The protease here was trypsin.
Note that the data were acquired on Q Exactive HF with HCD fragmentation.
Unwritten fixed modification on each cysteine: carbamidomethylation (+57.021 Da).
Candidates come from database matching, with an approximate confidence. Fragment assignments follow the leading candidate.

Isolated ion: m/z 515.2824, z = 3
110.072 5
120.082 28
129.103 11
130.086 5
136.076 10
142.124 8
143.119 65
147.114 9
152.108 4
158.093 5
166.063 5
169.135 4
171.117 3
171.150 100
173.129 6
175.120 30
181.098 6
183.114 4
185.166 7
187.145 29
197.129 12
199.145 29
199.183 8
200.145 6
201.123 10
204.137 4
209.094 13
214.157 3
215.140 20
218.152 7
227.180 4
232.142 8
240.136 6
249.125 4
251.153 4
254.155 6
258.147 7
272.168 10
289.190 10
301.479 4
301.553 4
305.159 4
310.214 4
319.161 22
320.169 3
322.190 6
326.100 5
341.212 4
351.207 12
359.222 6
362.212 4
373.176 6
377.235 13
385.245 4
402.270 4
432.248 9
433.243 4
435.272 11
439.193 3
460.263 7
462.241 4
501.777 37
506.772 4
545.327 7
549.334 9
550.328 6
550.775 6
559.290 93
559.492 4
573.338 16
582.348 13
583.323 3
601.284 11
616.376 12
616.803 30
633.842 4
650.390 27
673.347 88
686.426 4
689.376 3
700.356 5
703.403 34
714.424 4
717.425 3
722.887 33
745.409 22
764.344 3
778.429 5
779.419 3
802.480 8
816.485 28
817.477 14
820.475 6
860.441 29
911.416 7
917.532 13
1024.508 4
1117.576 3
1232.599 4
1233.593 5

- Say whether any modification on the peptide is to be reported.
  Yes, namely methylation on K6.

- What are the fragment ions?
  y1 +R at 175.120; y2 +F at 322.190; y3 +L at 435.272; y4 +F at 582.348; y5 +Y at 745.409; y6 +D at 860.441; y7++ +K(+14.02) at 501.777; y8 +D at 1117.576; y8++ at 559.290; y9 +D at 1232.599; y9++ at 616.803; y10++ +L at 673.347; y11++ +V at 722.887; b2 +VV at 199.145; y1-NH3 at 158.093; y2-NH3 at 305.159; y8-NH3++ at 550.775; a2 at 171.150; internal DK(+14.02) at 258.147; internal DDK(+14.02) at 373.176; imm(F) at 120.082; imm(Y) at 136.076; y9 M+1 at 1233.593

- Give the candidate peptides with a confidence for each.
  VVLDDK(+14.02)DYFLFR (85%) or anything else (15%)